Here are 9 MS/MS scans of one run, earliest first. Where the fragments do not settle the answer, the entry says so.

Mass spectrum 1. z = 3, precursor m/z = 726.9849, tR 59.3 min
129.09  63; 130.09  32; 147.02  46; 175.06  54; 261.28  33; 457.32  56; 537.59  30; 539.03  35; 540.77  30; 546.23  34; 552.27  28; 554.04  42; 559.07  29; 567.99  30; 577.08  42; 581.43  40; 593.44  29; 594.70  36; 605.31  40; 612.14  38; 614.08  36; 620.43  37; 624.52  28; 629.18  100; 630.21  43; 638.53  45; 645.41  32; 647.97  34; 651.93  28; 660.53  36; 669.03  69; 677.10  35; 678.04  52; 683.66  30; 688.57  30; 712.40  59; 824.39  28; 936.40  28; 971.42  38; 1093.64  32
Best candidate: SSNNSNSSVHDFGAHT[+79.9663]PVNK - probable
Modifications: phosphorylation on T16
Calculated monoisotopic mass: 2177.9127 Da
Precursor mass error: +9.2 ppm
From protein: Serine/threonine-protein kinase RIM15 (RIM15, P43565)
Residues whose order the peaks leave open: N3-V9, H10-T16, P17-V18, N19-K20
Annotated peaks:
129.09,y1-H2O
147.02,y1 or a2
175.06,b2
261.28,y2
457.32,y4
638.53,y5 or b12(2+)
651.93,y11(2+)
669.03,y18(3+)

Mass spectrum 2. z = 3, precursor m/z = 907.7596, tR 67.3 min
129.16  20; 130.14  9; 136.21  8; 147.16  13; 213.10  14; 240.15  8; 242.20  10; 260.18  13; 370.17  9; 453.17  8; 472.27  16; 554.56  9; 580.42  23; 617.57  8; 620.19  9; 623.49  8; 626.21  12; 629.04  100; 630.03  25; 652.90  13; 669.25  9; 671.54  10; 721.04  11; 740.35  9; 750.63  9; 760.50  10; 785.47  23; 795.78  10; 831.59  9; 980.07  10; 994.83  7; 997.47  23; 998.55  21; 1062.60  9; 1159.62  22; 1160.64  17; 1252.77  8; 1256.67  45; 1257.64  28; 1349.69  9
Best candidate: KIKSSTSVQS[+79.9663]S[+79.9663]ATPPSNTSSNPDIK - outside chance; else KIKSSTSVQS[+79.9663]SAT[+79.9663]PPSNTSSNPDIK - outside chance; else KIKSSTSVQSS[+79.9663]AT[+79.9663]PPSNTSSNPDIK - outside chance; else KIKS[+79.9663]STSVQS[+79.9663]SATPPSNTSSNPDIK - outside chance
The peaks do not settle the modification site.
Annotated peaks (top candidate):
129.16,y1-H2O
147.16,y1
242.20,b2
260.18,y2
370.17,b3
472.27,y4
580.42,y11(2+)
617.57,a6
629.04,y12(2+)
760.50,y7
831.59,b8
1062.60,y10
1159.62,y11
1160.64,y11 isotope
1256.67,y12
1257.64,y12 isotope

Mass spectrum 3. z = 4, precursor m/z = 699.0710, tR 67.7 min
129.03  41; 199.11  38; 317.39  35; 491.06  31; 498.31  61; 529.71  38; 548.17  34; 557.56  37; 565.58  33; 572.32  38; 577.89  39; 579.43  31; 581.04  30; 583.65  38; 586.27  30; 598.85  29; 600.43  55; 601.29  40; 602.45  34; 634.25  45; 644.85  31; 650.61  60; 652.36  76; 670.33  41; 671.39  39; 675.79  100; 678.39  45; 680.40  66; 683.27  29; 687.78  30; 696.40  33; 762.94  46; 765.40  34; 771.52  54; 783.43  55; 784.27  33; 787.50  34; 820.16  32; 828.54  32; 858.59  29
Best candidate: HSGISSTLVSANNDNNS[+79.9663]PHT[+79.9663]PVTRK - favoured; else HSGISSTLVSANNDNNS[+79.9663]PHTPVT[+79.9663]RK - outside chance
The peaks do not settle the modification site.
Annotated peaks (top candidate):
577.89,b12(2+)
600.43,y5
670.33,b7
683.27,b14-H2O(2+) or y6-H3PO4
771.52,y20(3+) or y13-H3PO4(2+)
783.43,b8
784.27,b8 isotope

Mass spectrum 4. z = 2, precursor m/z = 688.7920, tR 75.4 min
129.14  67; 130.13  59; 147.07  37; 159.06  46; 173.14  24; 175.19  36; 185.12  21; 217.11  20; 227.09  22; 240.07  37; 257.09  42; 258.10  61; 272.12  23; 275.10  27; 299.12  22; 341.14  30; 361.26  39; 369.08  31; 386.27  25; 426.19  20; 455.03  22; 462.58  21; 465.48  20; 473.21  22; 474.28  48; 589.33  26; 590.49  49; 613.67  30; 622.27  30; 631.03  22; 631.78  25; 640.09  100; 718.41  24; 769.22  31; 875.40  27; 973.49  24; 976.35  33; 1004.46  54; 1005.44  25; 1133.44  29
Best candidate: RDS[+79.9663]NSFWEQK - probable; else RDSNS[+79.9663]FWEQK - outside chance
The peaks do not settle the modification site.
Modifications: phosphorylation on S3
Calculated monoisotopic mass: 1375.5558 Da
Precursor mass error: +9.9 ppm
From protein: Repressor of RNA polymerase III transcription MAF1 (MAF1, P41910)
Residues whose order the peaks leave open: R1-D2, S3-S5
Annotated peaks (top candidate):
129.14,a1 or y1-H2O
147.07,y1
159.06,imm(W)
257.09,y2-H2O
272.12,b2
275.10,y2
341.14,b3-H3PO4
369.08,y5(2+)
386.27,y3-H2O
455.03,b4-H3PO4
590.49,y4
622.27,b5-H2O
769.22,b6-H2O
875.40,b7-H3PO4
973.49,b7
1004.46,b8-H3PO4
1005.44,b8-H3PO4 isotope

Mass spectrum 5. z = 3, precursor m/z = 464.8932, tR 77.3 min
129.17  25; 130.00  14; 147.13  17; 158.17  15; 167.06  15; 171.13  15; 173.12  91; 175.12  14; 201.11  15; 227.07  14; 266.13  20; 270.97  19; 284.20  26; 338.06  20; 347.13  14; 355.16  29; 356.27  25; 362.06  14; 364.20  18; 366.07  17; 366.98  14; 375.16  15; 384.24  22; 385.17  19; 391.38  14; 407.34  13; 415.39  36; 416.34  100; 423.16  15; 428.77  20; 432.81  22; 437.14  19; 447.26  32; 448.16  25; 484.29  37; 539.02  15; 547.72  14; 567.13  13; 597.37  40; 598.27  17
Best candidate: SISNS[+79.9663]NLLEAHK - favoured; else SIS[+79.9663]NSNLLEAHK - outside chance
The peaks do not settle the modification site.
From protein: Protein NUD1 (NUD1, P32336)
Annotated peaks (top candidate):
129.17,y1-H2O
147.13,y1
173.12,a2
201.11,b2
284.20,y2
355.16,y3
384.24,b4-H2O
447.26,y8-H3PO4(2+)
484.29,y4
597.37,y5
598.27,y5 isotope

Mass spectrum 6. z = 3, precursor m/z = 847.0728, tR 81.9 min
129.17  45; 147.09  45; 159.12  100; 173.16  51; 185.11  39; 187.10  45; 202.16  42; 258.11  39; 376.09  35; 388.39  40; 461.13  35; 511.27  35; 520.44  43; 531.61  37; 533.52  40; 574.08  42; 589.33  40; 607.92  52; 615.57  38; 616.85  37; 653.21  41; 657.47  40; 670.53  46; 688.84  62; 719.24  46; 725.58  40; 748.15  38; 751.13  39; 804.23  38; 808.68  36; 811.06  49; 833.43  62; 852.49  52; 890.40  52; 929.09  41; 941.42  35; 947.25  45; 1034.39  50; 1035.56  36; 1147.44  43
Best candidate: RSTSNLSS[+79.9663]PSPVVLSNNEQESAR - uncertain; else RSTSNLSSPS[+79.9663]PVVLSNNEQESAR - outside chance; else RSTSNLS[+79.9663]SPSPVVLSNNEQESAR - outside chance; else RSTS[+79.9663]NLSSPSPVVLSNNEQESAR - outside chance
The peaks do not settle the modification site.
Annotated peaks (top candidate):
173.16,b3(2+)
719.24,y6
833.43,y7
941.42,y17(2+)
947.25,y8
1034.39,y9
1035.56,y9 isotope
1147.44,y10

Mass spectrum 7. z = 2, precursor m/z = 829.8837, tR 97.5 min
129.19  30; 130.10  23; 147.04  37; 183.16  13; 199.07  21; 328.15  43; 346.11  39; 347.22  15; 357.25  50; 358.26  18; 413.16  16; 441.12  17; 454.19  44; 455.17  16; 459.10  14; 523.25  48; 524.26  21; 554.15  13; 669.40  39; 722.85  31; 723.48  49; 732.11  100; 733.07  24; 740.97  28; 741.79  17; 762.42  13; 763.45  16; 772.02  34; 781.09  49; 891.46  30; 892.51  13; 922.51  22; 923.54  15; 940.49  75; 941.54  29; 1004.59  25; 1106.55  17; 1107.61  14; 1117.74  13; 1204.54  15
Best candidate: ESEILERT[+79.9663]PS[+79.9663]PLK - secure
Modifications: phosphorylation on T8 and phosphorylation on S10
Calculated monoisotopic mass: 1657.7365 Da
Precursor mass error: +9.8 ppm
From protein: Vacuolar import and degradation protein 27 (VID27, P40157)
Residues whose order the peaks leave open: E1-E3, L5-S10, P11-L12
Annotated peaks:
129.19,y1-H2O
147.04,y1
199.07,b2-H2O
328.15,b3-H2O
346.11,b3
357.25,y3
358.26,y3 isotope
441.12,b4-H2O
459.10,b4
523.25,y5-H3PO4
554.15,b5-H2O
781.09,prec-H3PO4(2+)
940.49,b8-H3PO4
941.54,b8-H3PO4 isotope
1204.54,b10-H3PO4

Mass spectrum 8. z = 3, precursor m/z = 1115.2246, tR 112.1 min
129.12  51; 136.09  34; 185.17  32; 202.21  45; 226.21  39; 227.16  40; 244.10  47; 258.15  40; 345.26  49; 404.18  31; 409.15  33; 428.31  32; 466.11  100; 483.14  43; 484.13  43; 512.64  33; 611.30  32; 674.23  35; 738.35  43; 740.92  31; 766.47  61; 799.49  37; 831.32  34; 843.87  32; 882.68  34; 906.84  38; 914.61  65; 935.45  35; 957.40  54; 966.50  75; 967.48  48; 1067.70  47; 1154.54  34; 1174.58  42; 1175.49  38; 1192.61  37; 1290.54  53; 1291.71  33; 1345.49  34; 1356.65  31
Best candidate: AVTRPQLSLTSNSNTDLALASSSTDTLSS[+79.9663]PTK - favoured; else AVTRPQLSLTSNSNTDLALASSSTDTLS[+79.9663]SPTK - outside chance
The peaks do not settle the modification site.
Annotated peaks (top candidate):
129.12,y1-H2O
244.10,a3
345.26,y3
428.31,b4
766.47,b7
843.87,b16(2+)
935.45,b18(2+)
966.50,b9
967.48,b9 isotope
1067.70,b10
1154.54,b11
1192.61,y12-H3PO4
1290.54,y12
1291.71,y12 isotope

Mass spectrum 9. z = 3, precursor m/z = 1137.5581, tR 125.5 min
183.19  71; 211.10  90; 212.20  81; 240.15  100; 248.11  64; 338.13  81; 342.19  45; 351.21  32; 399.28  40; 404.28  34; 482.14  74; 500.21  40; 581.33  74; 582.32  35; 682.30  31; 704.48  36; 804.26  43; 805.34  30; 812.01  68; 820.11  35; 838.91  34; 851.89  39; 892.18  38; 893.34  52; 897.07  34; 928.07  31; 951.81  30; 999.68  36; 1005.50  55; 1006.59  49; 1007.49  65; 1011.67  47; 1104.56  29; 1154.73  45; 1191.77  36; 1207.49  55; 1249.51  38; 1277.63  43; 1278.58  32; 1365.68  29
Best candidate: S[+79.9663]AVPLMGTVPLTNQQNNISSSSVNSTGNGAGVTK - probable
Modifications: phosphorylation on S1
Calculated monoisotopic mass: 3409.6185 Da
Precursor mass error: +10.0 ppm
From protein: Zinc finger protein MSN2 (MSN2, P33748)
Residues whose order the peaks leave open: S1-V3, P4-S19, N24-S25, T26-A30, G31-V32, T33-K34
Annotated peaks:
211.10,a2
240.15,b3-H3PO4
248.11,y2
338.13,b3
404.28,y4
581.33,b6-H3PO4
582.32,b6-H3PO4 isotope
804.26,y9
1005.50,y11
1104.56,y12
1191.77,y13
1365.68,y15

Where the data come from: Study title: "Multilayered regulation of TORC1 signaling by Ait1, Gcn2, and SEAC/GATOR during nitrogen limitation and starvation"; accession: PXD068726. Source organism: Saccharomyces cerevisiae. Proteins reduced/alkylated (TCEP, iodoacetamide), digested with LysC then trypsin, C18 desalted, phosphopeptides enriched with Ti(IV)-IMAC (flow-through kept for total protein); label-free LC-MS/MS on Orbitrap Fusion Lumos. Digestion protease: trypsin. Spectra were acquired on Orbitrap Fusion Lumos. The fragment scans are low resolution (about ±0.5 m/z).